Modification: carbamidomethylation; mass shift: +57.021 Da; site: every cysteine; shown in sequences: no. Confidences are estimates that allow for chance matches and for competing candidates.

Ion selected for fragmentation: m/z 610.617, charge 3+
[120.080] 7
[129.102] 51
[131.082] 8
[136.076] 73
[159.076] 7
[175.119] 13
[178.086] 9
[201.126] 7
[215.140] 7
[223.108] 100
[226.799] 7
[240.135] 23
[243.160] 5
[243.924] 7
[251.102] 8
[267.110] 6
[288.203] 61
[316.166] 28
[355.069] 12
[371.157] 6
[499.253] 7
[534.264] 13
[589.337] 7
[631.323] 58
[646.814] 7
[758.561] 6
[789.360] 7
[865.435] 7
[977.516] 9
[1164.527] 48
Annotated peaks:
- internal SA-CO, 131.082
- imm(Y), 136.076
- internal SA, 159.076
- y(1), 175.119
- a(2), 223.108
- b(2), 251.102
- y(2), 288.203
- y(5)(2+), 316.166
- internal PSDA, 371.157
- y(4), 534.264
- y(5), 631.323
- y(11)(2+), 646.814
- y(7), 865.435
- y(10), 1164.527
Proposed peptides:
* SYSAEKPSDAYPMDIR	99%
Mods: none; Bonds covered: 8 of 15; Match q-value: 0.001; Source protein: GDSL esterase lipase At5g45670-like (OLEA9_A086716, A0A8S0P6S0); Location: 348-363; Organism: Olea europaea; Measured neutral mass: 1828.829 Da

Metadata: Taxonomy: Olea europaea subsp. europaea. The study develops a workflow to analyse proteins and metabolites secreted by olive embryogenic cultures into their liquid conditioned medium, to explore factors affecting somatic embryogenesis competence. Secreted proteins were concentrated by lyophilization, precipitated, and identified by LC-MS/MS, while metabolites were profiled by NMR against fresh control medium. The proteins had been digested by trypsin. Spectra from Orbitrap Exploris 240.